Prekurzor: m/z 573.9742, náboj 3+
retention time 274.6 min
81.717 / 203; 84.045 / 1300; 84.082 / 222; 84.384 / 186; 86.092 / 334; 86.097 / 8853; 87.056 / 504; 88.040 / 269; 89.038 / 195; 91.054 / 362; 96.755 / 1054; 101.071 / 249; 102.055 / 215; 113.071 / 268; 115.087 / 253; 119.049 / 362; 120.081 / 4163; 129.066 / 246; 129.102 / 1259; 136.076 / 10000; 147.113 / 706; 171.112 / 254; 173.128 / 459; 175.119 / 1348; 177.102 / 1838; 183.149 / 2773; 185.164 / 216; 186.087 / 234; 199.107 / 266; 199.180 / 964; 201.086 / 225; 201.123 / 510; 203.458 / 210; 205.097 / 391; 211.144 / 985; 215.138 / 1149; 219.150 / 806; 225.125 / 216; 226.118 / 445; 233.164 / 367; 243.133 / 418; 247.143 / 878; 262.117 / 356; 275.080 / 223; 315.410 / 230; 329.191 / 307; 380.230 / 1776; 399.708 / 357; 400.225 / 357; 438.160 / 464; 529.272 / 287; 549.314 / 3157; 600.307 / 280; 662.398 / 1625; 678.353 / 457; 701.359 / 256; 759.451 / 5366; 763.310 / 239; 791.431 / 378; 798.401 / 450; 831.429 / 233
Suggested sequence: VFLFNTSLPTAEAPGR [confident]
Modified residues: none; Molecular formula: C79H122N20O23; Precursor mass error: +0.9 ppm; Matched intensity: 33%; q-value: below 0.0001; Protein match: Protein transport protein Sec24C (TRIADDRAFT_29202, B3S4Q3); Measured neutral mass: 1718.901 Da
Peak identities: 84.045 [immonium E-H2O], 86.097 [immonium L/I], 87.056 [immonium N], 102.055 [immonium E], 120.081 [immonium F], 175.119 [y1], 219.150 [a2], 226.118 [int. APG], 247.143 [b2], 329.191 [y3], 399.708 [y8++], 400.225 [y4], 529.272 [y5], 600.307 [y6], 701.359 [y7], 798.401 [y8]

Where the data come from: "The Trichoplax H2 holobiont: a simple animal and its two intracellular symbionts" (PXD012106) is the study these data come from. Sample source (organism): Trichoplax sp. H2. Sample conditions: material: whole animals. enzyme=trypsin. The instrument in this experiment was Q Exactive; ions were fragmented by HCD.